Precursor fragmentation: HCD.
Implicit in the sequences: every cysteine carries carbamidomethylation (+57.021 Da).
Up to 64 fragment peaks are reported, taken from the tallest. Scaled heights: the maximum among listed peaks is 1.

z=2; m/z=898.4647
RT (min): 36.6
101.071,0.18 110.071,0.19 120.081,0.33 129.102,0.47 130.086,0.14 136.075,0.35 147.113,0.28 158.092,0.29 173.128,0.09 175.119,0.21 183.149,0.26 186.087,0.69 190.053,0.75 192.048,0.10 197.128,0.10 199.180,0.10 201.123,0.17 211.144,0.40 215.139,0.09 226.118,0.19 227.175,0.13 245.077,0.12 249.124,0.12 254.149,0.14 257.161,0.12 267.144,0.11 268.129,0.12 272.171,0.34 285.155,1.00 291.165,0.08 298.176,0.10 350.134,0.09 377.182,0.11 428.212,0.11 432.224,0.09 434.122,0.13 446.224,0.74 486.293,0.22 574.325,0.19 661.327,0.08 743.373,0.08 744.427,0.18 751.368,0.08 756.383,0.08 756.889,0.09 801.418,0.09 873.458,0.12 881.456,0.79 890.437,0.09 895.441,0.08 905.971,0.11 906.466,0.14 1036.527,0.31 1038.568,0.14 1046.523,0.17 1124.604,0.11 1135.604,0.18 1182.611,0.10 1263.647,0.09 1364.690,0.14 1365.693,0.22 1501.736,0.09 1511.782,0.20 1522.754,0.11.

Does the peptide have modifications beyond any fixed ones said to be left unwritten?
No modification to report.

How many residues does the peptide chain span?
Residues: 16.

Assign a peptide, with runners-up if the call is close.
NAVFTQVYEGLKPSDK
Reliability: 0.99
Also possible: nothing close

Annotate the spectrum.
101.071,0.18 [imm(Q)] 110.071,0.19 [?] 120.081,0.33 [imm(F)] 129.102,0.47 [y1-H2O] 130.086,0.14 [y1-NH3] 136.075,0.35 [imm(Y)] 147.113,0.28 [y1] 158.092,0.29 [a2] 173.128,0.09 [?] 175.119,0.21 [?] 183.149,0.26 [?] 186.087,0.69 [b2] 190.053,0.75 [?] 192.048,0.10 [?] 197.128,0.10 [?] 199.180,0.10 [?] 201.123,0.17 [?] 211.144,0.40 [?] 215.139,0.09 [?] 226.118,0.19 [?] 227.175,0.13 [?] 245.077,0.12 [?] 249.124,0.12 [internal FT] 254.149,0.14 [?] 257.161,0.12 [a3] 267.144,0.11 [b3-H2O] 268.129,0.12 [b3-NH3] 272.171,0.34 [?] 285.155,1.00 [b3] 291.165,0.08 [?] 298.176,0.10 [?] 350.134,0.09 [internal YEG] 377.182,0.11 [internal FTQ] 428.212,0.11 [y4-H2O] 432.224,0.09 [b4] 434.122,0.13 [?] 446.224,0.74 [y4] 486.293,0.22 [?] 574.325,0.19 [y5] 661.327,0.08 [b6] 743.373,0.08 [b7-NH3] 744.427,0.18 [y7] 751.368,0.08 [?] 756.383,0.08 [y13^2] 756.889,0.09 [y13^2 iso1] 801.418,0.09 [?] 873.458,0.12 [y8] 881.456,0.79 [?] 890.437,0.09 [?] 895.441,0.08 [?] 905.971,0.11 [?] 906.466,0.14 [?] 1036.527,0.31 [y9] 1038.568,0.14 [?] 1046.523,0.17 [?] 1124.604,0.11 [?] 1135.604,0.18 [y10] 1182.611,0.10 [?] 1263.647,0.09 [y11] 1364.690,0.14 [y12] 1365.693,0.22 [y12 iso1] 1501.736,0.09 [?] 1511.782,0.20 [y13] 1522.754,0.11 [?].

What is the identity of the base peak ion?
For m/z 285.155, the assignment is b3: the first 3 residues (NAV), charge 1+.

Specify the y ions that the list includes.
y1, y4, y5, y7, y8, y9, y10, y11, y12 and y13.